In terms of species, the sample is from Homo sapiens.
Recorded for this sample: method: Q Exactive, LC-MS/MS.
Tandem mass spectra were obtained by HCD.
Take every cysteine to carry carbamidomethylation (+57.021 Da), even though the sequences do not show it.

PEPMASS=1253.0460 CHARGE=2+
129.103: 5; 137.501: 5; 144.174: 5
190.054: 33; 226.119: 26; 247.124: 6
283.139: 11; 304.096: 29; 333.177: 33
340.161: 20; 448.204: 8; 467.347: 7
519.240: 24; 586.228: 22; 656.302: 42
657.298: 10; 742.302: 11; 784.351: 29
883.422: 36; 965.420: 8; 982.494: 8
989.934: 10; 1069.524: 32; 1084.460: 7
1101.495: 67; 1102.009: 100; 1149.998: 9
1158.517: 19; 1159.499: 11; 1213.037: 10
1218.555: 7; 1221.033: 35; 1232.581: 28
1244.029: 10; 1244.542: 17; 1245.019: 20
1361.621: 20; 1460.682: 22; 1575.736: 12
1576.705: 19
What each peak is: 129.103 y1-H2O+ | 190.054 b1+ | 226.119 internal PQ | 283.139 internal PQG | 304.096 b2+ | 333.177 y3+ | 340.161 internal NPQ | 448.204 y4+ | 519.240 y5+ | 586.228 b5+ | 656.302 y6+ | 784.351 y7+ | 883.422 y8+ | 982.494 y9+ | 1069.524 y10+ | 1101.495 y20++ | 1149.998 y21-NH3++ | 1158.517 y21++ | 1232.581 y11+ | 1244.029 parent-H2O++ | 1244.542 parent-NH3++ | 1361.621 y12+ | 1460.682 y13+ | 1575.736 y14+
What it could be: {"[+42.0106]-M[+15.9949]NPQGSEQDVEYSVVQHADGEK": "99%"}
Mods: acetylation on the N-terminus and oxidation on M1
Chemical formula: C103H157N29O42S
Theoretical neutral mass: 2504.0762 Da
Mass error: +0.5 ppm
Explained intensity: 68%
Cleavages seen: 15 of 21
From protein: Prospero homeobox protein 1 (PROX1, Q92786)
Organism: Homo sapiens
Measured neutral mass: 2504.077 Da
Order taken from the database: P3-G5, S6-Q8, G20-K22